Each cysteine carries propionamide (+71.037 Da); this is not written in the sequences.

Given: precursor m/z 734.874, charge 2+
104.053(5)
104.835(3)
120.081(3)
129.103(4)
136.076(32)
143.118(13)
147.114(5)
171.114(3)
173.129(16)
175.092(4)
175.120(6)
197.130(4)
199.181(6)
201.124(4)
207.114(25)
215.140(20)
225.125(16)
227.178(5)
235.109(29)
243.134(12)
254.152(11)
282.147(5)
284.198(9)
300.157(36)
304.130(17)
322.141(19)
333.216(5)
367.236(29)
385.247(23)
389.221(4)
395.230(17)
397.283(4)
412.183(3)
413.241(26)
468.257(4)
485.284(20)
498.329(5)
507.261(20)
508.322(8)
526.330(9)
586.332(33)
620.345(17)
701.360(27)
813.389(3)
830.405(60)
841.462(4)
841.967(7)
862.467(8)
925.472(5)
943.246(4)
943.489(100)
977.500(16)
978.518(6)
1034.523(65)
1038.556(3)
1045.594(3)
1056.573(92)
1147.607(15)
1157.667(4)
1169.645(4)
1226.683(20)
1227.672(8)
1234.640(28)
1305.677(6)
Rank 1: YASLGDEIICSVK
Reliability: 0.99
Formula: C64H105N15O22S
Monoisotopic mass: 1467.7279 Da
Share of listed intensity explained: 30%
Cleavages seen: 10 of 12
Neutral mass: 1467.733 Da
Ions assigned:
104.053(5) <?>
104.835(3) <?>
120.081(3) <?>
129.103(4) <y1-H2O>
136.076(32) <imm(Y)>
143.118(13) <?>
147.114(5) <y1>
171.114(3) <?>
173.129(16) <?>
175.092(4) <?>
175.120(6) <?>
197.130(4) <?>
199.181(6) <?>
201.124(4) <?>
207.114(25) <a2>
215.140(20) <?>
225.125(16) <?>
227.178(5) <?>
235.109(29) <b2>
243.134(12) <?>
254.152(11) <?>
282.147(5) <?>
284.198(9) <?>
300.157(36) <?>
304.130(17) <b3-H2O>
322.141(19) <b3>
333.216(5) <y3>
367.236(29) <?>
385.247(23) <?>
389.221(4) <?>
395.230(17) <?>
397.283(4) <?>
412.183(3) <?>
413.241(26) <?>
468.257(4) <?>
485.284(20) <?>
498.329(5) <?>
507.261(20) <y4>
508.322(8) <?>
526.330(9) <?>
586.332(33) <?>
620.345(17) <y5>
701.360(27) <?>
813.389(3) <?>
830.405(60) <?>
841.462(4) <?>
841.967(7) <?>
862.467(8) <y7>
925.472(5) <?>
943.246(4) <?>
943.489(100) <?>
977.500(16) <y8>
978.518(6) <?>
1034.523(65) <y9>
1038.556(3) <?>
1045.594(3) <?>
1056.573(92) <?>
1147.607(15) <y10>
1157.667(4) <?>
1169.645(4) <?>
1226.683(20) <?>
1227.672(8) <?>
1234.640(28) <y11>
1305.677(6) <y12>

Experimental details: The sample analysed here came from Desulfofundulus sp. TPOSR. Cell pellets sonicated in Tris-HCl, reduced (DTT), denatured (urea), alkylated (acrylamide), protein aggregation capture on magnetic beads, trypsin digestion, C8 cleanup; nanoLC C18 50 min gradient, Orbitrap Exploris 480 MS/MS, label-free quantification. Digestion of the proteins employed trypsin. Instrument: Orbitrap Exploris 480, HCD.